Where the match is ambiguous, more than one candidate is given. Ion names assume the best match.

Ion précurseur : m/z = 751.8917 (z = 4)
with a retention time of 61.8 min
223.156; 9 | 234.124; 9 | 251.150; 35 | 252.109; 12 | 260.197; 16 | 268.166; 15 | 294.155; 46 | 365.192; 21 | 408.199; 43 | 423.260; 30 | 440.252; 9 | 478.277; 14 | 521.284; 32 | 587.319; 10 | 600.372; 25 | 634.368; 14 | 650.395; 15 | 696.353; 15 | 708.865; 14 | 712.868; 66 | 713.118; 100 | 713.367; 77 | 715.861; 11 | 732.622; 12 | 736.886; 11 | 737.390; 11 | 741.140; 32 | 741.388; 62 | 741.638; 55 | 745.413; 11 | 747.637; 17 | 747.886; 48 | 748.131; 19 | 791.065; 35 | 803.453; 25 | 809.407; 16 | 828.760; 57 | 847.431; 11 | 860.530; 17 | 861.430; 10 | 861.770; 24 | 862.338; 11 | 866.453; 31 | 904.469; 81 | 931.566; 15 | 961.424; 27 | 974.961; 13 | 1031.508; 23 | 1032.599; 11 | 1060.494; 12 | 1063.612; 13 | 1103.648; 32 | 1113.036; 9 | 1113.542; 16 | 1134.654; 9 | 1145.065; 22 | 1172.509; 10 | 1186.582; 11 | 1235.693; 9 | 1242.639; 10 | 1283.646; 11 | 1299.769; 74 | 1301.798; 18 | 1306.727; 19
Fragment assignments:
260.197	y2
294.155	b2
365.192	int(HNI)
408.199	b3
423.260	y3
478.277	int(HNIL)
521.284	b4
634.368	b5
712.868	y28^4
713.118	y28^4 13C
713.367	y28^4 13C2
747.637	precursor-17^4
747.886	precursor-17^4 13C
748.131	precursor-17^4 13C2
791.065	y24^3
828.760	y25^3
861.430	b26^3
861.770	b26^3 13C
866.453	y26^3
904.469	y27^3
1242.639	y25^2
Best match: (+43.01)-LHNILGVETGGPGGRRAGESGHTVADYLK
Confidence: 0.60
Alternative assignments: nothing close
Observed mass: 3003.538 Da

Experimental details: Species of origin: Homo sapiens. Protein digestion was performed with trypsin. How were the ions fragmented? By HCD.